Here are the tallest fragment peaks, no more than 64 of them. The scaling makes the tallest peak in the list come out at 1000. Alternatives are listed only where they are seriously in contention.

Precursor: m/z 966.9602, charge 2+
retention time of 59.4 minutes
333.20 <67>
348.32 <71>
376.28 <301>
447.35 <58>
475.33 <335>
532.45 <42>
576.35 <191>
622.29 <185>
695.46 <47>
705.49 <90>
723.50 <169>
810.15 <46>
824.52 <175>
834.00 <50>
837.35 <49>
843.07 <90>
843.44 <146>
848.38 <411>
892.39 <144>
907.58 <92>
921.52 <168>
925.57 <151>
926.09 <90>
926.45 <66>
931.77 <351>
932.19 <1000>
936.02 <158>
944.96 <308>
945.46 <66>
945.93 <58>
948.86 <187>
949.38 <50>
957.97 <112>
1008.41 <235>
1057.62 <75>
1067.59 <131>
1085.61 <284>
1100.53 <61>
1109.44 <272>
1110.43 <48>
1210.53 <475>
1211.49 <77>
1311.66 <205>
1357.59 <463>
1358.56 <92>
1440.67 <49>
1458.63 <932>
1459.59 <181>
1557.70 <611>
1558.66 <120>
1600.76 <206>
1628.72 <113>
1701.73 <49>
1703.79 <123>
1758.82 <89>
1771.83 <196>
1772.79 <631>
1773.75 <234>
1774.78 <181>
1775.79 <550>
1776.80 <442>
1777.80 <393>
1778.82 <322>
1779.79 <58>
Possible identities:
1. (tmtpro)-AVTFTTC(cam)PEC(cam)EGTR | 99%
Elemental formula: C74[13C]7H130N20[15N]2O28S2 | Theoretical neutral mass: 1931.9042 Da | Precursor mass error: +0.9 ppm | Share of listed intensity explained: 52% | Cleavages seen: 10 of 13 | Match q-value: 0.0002 | Stretches of unproven order: P8-E9, C10-E11, G12-T13
What each peak is:
333.20 y3
348.32 a1
376.28 b1
447.35 a2
475.33 b2
576.35 b3
622.29 y5
695.46 a4
705.49 b4-H2O
723.50 b4
824.52 b5
848.38 y7
907.58 b6-H2O
925.57 b6
957.97 parent-H2O++
1008.41 y8
1057.62 a7
1067.59 b7-H2O
1085.61 b7
1109.44 y9
1110.43 y9 isotope
1210.53 y10
1211.49 y10 isotope
1311.66 b9
1357.59 y11
1358.56 y11 isotope
1440.67 y12-H2O
1458.63 y12
1459.59 y12 isotope
1557.70 y13
1558.66 y13 isotope
1600.76 b11
1758.82 b13

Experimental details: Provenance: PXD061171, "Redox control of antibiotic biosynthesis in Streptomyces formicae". The material is from Streptomyces formicae. Recorded for this sample: material: whole-cell biomass; medium: SFM agar; time: 5 days growth. Peptides were generated by digestion with trypsin. The spectra come from Orbitrap Eclipse, and fragmentation was by CID. The fragment scans are low resolution (about ±0.5 m/z).